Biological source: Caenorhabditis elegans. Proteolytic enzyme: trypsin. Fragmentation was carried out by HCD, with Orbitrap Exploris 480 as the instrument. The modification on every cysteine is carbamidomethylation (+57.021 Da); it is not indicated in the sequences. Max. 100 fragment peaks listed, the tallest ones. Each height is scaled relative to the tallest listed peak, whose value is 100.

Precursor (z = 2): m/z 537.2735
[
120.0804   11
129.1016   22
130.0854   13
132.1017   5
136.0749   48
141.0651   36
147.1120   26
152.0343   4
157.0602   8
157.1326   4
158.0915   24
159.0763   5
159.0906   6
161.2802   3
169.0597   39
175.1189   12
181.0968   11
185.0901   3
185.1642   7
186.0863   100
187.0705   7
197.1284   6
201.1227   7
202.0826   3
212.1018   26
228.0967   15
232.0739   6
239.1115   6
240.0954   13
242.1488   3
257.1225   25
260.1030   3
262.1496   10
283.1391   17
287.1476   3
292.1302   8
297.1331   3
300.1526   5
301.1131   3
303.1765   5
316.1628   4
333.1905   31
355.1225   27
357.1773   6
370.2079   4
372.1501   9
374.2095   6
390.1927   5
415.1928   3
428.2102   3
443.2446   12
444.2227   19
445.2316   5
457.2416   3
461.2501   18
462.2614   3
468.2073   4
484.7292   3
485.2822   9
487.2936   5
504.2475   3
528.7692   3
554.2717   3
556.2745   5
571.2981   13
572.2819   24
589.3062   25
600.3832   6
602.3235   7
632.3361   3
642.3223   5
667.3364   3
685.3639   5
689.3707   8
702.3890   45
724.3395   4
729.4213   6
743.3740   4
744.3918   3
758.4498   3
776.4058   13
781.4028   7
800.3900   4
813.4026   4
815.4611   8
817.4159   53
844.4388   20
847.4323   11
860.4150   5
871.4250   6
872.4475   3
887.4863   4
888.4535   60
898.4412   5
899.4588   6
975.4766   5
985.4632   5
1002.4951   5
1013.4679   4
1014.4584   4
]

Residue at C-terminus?
Lysine, K.

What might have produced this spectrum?
ANADIQQWK
Match probability: 99%

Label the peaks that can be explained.
186.0863 is b2+, 888.4535 is y7+, 817.4159 is y6+, 702.3890 is y5+, 169.0597 is b2-NH3+, 333.1905 is y2+, 355.1225 is b4-NH3+, 147.1120 is y1+, 589.3062 is y4+, 257.1225 is b3+, 158.0915 is a2+, 572.2819 is y4-NH3+, 129.1016 is y1-H2O+, 444.2227 is y3-NH3+, 461.2501 is y3+, 571.2981 is y4-H2O+, 240.0954 is b3-NH3+, 130.0854 is y1-NH3+, 372.1501 is b4+, 187.0705 is internal AD, 239.1115 is b3-H2O+, 159.0906 is imm(W), 357.1773 is internal DIQ, 871.4250 is y7-NH3+, 685.3639 is y5-NH3+, 300.1526 is internal ADI, 1002.4951 is y8+, 159.0763 is internal AD-CO, 985.4632 is y8-NH3+, 800.3900 is y6-NH3+, 468.2073 is b5-NH3+, 316.1628 is y2-NH3+, 370.2079 is internal IQQ, 301.1131 is internal NAD, 242.1488 is internal IQ, 428.2102 is internal ADIQ

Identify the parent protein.
Myosin-4 (unc-54, P02566), residues 1373 to 1381.

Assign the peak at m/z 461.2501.
m/z 461.2501 corresponds to y3+, i.e. the last 3 residues (QWK), charge 1+.

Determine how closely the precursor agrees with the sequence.
m/z (calc) = 537.2724; error = +2.1 ppm.